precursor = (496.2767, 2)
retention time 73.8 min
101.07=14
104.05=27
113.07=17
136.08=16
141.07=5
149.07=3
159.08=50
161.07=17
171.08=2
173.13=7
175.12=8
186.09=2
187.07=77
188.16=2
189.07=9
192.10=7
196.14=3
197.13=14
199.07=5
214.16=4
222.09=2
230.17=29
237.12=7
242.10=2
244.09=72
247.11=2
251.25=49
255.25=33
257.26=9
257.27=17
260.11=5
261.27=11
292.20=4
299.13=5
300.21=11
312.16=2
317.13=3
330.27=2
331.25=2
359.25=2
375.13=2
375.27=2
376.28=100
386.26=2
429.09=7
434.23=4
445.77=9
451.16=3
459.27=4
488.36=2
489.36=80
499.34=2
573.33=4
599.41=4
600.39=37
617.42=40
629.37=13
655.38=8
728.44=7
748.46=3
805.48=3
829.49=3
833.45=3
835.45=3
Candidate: DAGMQLK[TMT6plex] (95%)
Chemical formula: C39[13C]4H75N10[15N]O13S | Calculated mass: 990.5371 Da | Precursor error: +1.8 ppm | Precursor neutral mass: 990.539 Da
Assigned peaks:
ion	m/z
y1	376.28
y2	489.36
y3	617.42
y4	748.46
y5	805.48
b2	187.07
b3	244.09
b4	375.13
y1-NH3	359.25
y3-H2O	599.41
y3-NH3	600.39
a2	159.08
int GM-CO	161.07
int GM	189.07
int MQ	260.11
int GMQ	317.13
Q immonium	101.07
M immonium	104.05
tag ion	230.17

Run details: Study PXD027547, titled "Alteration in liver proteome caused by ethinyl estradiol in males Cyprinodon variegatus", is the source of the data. Taxonomy: Cyprinodon variegatus. The proteins were cleaved with trypsin. Instrument | LTQ Orbitrap Elite.